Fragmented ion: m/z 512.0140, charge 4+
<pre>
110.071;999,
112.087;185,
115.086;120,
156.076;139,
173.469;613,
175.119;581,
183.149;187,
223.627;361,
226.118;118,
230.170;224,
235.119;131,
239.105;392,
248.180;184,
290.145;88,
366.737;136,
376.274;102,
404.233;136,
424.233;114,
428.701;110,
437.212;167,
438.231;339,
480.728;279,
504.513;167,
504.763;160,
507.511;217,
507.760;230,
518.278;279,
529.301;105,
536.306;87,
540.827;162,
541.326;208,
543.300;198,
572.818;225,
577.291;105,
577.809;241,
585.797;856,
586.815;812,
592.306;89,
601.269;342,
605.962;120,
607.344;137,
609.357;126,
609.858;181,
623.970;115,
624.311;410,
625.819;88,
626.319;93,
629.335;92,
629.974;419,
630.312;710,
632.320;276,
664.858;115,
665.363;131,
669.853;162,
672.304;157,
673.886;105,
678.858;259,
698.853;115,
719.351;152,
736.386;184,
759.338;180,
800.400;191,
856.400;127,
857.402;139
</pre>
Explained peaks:
ion	m/z
y1+	175.119
y2+	290.145
y3++	223.627
y8++	437.212
y9++	480.728
y11++	585.797
b2+	404.233
b3+	518.278
b4+	632.320
b5+	719.351
b6++	438.231
b8++	543.300
b9++	586.815
b11++	678.858
b14++	800.400
b16+++	624.311
y5-NH3+	601.269
y6-NH3+	672.304
y7-NH3+	759.338
y8-NH3++	428.701
y13-NH3++	698.853
b9-H2O++	577.809
b11-H2O++	669.853
precursor-H2O++++	507.511
precursor-NH3++++	507.760
immonium R-NH3	112.087
cleaved tag	230.170
Call: [TMT6plex]-SSNNSRPISPSAGDRDR
Match confidence: high, 99%
Molecular formula: C78[13C]4H138N29[15N]O31
Calculated monoisotopic mass: 2044.0249 Da
Error: +1.0 ppm
Intensity explained: 50%
Bond coverage: 11 of 16
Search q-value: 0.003
Protein match: Putative GTP binding protein (CTHT_0001700, G0RZ49)
Residues: 313-329
Neutral mass: 2044.027 Da
Termini: one end was not made by the enzyme
Stretches of unproven order: S1-S2, P7-I8, P10-S11, A12-D14

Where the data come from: Species sampled: Thermochaetoides thermophila. Conditions of this sample: strain: CGMCC 3.17990; material: mycelium; medium: CCM medium; time: 3 days growth; temperature: 30, 50 and 55 °C mixed in one TMT set; fraction: 3. Peptides were produced with trypsin as the protease. Spectra were acquired by HCD fragmentation; the instrument was Q Exactive Plus.